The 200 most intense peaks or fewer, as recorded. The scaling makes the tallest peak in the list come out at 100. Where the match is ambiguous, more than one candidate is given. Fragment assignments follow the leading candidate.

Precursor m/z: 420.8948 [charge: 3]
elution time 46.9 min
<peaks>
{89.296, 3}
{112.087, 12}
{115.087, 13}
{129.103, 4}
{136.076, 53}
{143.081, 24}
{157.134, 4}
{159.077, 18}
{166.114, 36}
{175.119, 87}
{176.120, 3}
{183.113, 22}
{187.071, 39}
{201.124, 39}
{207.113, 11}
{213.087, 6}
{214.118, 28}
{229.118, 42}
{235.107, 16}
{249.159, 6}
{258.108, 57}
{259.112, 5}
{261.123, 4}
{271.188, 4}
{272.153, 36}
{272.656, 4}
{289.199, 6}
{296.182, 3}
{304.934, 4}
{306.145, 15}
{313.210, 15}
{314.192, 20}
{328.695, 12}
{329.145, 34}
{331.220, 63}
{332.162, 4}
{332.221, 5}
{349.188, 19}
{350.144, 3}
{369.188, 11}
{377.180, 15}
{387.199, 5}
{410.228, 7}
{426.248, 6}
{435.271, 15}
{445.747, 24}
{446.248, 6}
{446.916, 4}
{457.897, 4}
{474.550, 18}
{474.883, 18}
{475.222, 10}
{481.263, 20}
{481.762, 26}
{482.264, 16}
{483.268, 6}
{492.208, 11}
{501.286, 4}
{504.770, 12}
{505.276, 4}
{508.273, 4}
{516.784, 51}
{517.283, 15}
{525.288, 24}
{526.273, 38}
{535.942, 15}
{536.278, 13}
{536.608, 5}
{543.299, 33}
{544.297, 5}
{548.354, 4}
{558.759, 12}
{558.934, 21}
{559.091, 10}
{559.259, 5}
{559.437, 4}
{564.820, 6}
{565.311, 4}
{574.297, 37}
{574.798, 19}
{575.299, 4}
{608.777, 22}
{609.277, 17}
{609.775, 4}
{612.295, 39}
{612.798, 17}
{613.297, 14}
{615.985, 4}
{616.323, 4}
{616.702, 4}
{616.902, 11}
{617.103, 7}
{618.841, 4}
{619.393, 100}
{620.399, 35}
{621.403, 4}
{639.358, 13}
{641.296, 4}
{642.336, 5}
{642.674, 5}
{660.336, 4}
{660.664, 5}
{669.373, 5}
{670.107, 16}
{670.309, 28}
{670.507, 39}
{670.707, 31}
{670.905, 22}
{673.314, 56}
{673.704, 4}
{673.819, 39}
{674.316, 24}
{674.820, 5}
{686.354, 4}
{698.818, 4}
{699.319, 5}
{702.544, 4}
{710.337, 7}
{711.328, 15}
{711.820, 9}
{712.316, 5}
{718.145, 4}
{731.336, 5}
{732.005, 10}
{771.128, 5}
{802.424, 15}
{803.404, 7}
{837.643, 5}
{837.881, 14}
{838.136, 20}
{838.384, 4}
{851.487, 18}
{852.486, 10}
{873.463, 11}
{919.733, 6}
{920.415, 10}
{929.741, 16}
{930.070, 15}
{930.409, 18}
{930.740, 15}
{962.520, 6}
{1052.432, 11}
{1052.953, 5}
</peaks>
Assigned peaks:
mz,ion
175.12,y1 +R
331.22,y2 +R
166.11,y2 2+
543.30,y4 +PD
272.15,y4 2+
328.70,y5 2+ +I
410.23,y6 2+ +Y
445.75,y7 2+ +A
481.26,y8 2+ +A
516.78,y9 2+ +A
574.30,y10 2+ +D
229.12,b2 +ID
313.21,y2-H2O
314.19,y2-NH3
525.29,y4-H2O
526.27,y4-NH3
639.36,y5-NH3
802.42,y6-NH3
873.46,y7-NH3
508.27,y9-NH3 2+
201.12,a2
214.12,int(AAA)
258.11,int(DAA)
306.15,int(AAY)
329.15,int(DAAA)
369.19,int(PDR)
377.18,int(AAAY)
112.09,immonium R-NH3
136.08,immonium Y
176.12,y1 13C
259.11,int(DAA) 13C
272.66,y4 2+ 13C
332.22,y2 13C
446.25,y7 2+ 13C
517.28,y9 2+ 13C
544.30,y4 13C
574.80,y10 2+ 13C
575.30,y10 2+ 13C2
Rank 1: IDAAAYIPDRR
Conf.: 99%
Modified residues: none
Precursor error: +0.3 ppm
Matched intensity: 41%
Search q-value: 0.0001
Protein: Peptidase metallopeptidase domain-containing protein (DPMN_064345, A0A9D4CDF6)
Position in protein: 378-388
Neutral mass: 1259.663 Da
Order taken from the database: P8-D9

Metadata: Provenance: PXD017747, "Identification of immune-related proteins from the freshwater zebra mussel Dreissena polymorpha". The sample material stems from Dreissena polymorpha. Peptides were produced with trypsin as the protease. The experiment used Q Exactive HF as its mass spectrometer.